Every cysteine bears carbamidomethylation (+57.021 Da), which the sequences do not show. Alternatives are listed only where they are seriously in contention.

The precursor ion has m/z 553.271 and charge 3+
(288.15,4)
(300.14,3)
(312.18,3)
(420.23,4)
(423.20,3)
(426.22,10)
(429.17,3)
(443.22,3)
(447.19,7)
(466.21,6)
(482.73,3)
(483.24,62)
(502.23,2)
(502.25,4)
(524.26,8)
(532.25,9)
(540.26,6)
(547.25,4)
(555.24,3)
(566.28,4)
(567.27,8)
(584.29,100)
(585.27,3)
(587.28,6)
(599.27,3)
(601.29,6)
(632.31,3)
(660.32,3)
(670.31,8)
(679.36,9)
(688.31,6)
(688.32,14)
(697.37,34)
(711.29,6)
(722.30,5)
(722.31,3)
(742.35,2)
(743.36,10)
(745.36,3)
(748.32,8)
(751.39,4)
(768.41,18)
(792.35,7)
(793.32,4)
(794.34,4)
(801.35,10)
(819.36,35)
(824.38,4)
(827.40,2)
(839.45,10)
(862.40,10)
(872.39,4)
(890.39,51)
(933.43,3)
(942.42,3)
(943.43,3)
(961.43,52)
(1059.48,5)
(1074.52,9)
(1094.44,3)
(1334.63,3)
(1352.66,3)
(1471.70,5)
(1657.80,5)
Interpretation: APHHSASMAALTGGGHR - 99%
Elemental formula: C68H108N26O21S | Intensity explained: 77% | Bond coverage: 13 of 16 | Protein's organism: Caulobacter vibrioides | Measured neutral mass: 1656.791 Da
Fragment matches:
(288.15,4) = b3-H2O
(300.14,3) = n/a
(312.18,3) = y2
(420.23,4) = y9 2+
(423.20,3) = n/a
(426.22,10) = y4
(429.17,3) = n/a
(443.22,3) = b4
(447.19,7) = n/a
(466.21,6) = y5-NH3
(482.73,3) = n/a
(483.24,62) = y5
(502.23,2) = n/a
(502.25,4) = n/a
(524.26,8) = n/a
(532.25,9) = n/a
(540.26,6) = n/a
(547.25,4) = n/a
(555.24,3) = n/a
(566.28,4) = y6-H2O
(567.27,8) = y6-NH3
(584.29,100) = y6
(585.27,3) = n/a
(587.28,6) = n/a
(599.27,3) = n/a
(601.29,6) = b6
(632.31,3) = n/a
(660.32,3) = a7
(670.31,8) = b7-H2O
(679.36,9) = y7-H2O
(688.31,6) = b7
(688.32,14) = n/a
(697.37,34) = y7
(711.29,6) = n/a
(722.30,5) = n/a
(722.31,3) = n/a
(742.35,2) = b16 2+
(743.36,10) = n/a
(745.36,3) = y15 2+
(748.32,8) = n/a
(751.39,4) = y8-NH3
(768.41,18) = y8
(792.35,7) = n/a
(793.32,4) = n/a
(794.34,4) = n/a
(801.35,10) = b8-H2O
(819.36,35) = b8
(824.38,4) = n/a
(827.40,2) = n/a
(839.45,10) = y9
(862.40,10) = a9
(872.39,4) = b9-H2O
(890.39,51) = b9
(933.43,3) = a10
(942.42,3) = n/a
(943.43,3) = b10-H2O
(961.43,52) = b10
(1059.48,5) = n/a
(1074.52,9) = b11
(1094.44,3) = n/a
(1334.63,3) = y14-H2O
(1352.66,3) = y14
(1471.70,5) = y15-H2O
(1657.80,5) = parent

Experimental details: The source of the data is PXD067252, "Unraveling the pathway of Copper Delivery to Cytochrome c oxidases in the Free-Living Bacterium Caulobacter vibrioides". Sample organism: Caulobacter vibrioides NA1000. Sample details: strain: NA1000; material: whole cells. Proteins were cut into peptides with trypsin. Recorded on timsTOF Pro.